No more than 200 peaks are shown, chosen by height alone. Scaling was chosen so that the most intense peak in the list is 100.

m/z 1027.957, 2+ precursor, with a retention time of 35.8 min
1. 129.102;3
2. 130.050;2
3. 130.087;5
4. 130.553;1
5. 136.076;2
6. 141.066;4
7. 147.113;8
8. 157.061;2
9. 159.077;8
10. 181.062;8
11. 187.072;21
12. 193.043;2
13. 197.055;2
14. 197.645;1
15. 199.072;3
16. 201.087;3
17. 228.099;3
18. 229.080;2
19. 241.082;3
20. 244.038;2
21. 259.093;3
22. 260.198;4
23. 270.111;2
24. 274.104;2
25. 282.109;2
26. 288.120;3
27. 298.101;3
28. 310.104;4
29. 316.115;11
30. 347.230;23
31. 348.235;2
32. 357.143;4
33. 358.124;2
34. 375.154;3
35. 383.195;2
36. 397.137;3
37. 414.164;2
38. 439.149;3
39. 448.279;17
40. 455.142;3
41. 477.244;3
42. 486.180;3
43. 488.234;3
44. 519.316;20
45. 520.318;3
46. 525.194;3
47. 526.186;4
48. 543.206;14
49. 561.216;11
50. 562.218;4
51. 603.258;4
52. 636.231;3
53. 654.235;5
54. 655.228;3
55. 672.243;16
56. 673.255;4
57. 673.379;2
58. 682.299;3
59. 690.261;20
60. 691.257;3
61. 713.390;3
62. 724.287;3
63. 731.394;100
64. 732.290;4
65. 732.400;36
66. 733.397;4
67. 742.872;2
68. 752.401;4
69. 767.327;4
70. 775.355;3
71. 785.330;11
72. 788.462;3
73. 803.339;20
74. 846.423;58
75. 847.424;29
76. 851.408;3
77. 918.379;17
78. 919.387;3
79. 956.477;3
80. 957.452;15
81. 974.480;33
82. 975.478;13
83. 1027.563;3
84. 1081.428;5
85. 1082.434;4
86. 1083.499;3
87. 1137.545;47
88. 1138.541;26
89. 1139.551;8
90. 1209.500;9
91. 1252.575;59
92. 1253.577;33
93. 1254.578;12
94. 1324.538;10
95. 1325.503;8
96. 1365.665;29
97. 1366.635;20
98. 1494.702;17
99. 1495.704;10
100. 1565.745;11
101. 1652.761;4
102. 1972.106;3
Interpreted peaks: 147.11 = y1 | 260.20 = y2 | 347.23 = y3 | 448.28 = y4 | 519.32 = y5 | 731.39 = y7 | 846.42 = y8 | 974.48 = y9 | 1137.55 = y10 | 1252.58 = y11 | 1365.67 = y12 | 1494.70 = y13 | 1565.75 = y14 | 1652.76 = y15 | 187.07 = b2 | 316.12 = b3 | 561.22 = b6 | 690.26 = b7 | 803.34 = b8 | 918.38 = b9 | 1081.43 = b10 | 1209.50 = b11 | 1324.54 = b12 | 129.10 = y1-H2O | 130.09 = y1-NH3 | 713.39 = y7-H2O | 956.48 = y9-H2O | 957.45 = y9-NH3 | 298.10 = b3-H2O | 543.21 = b6-H2O | 672.24 = b7-H2O | 785.33 = b8-H2O | 159.08 = a2 | 288.12 = a3 | 775.36 = a8 | 201.09 = int. AE | 241.08 = int. EE-H2O | 259.09 = int. EE | 375.15 = int. ESSA | 136.08 = Y immonium | 348.24 = y3 13C | 520.32 = y5 13C | 562.22 = b6 13C | 732.40 = y7 13C | 733.40 = y7 13C2 | 847.42 = y8 13C | 919.39 = b9 13C | 975.48 = y9 13C | 1082.43 = b10 13C | 1138.54 = y10 13C | 1139.55 = y10 13C2 | 1253.58 = y11 13C | 1254.58 = y11 13C2 | 1495.70 = y13 13C
Possible sequences:
* GEESSAELDYQDPDATSLK (confidence 99%)
Modifications: none; Molecular formula: C85H131N21O38; Monoisotopic mass: 2053.8964 Da; Organism: Homo sapiens; Residues whose order the peaks leave open: G1-E2, P13-D14

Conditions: The origin of the sample is Homo sapiens. The data were collected using HCD fragmentation.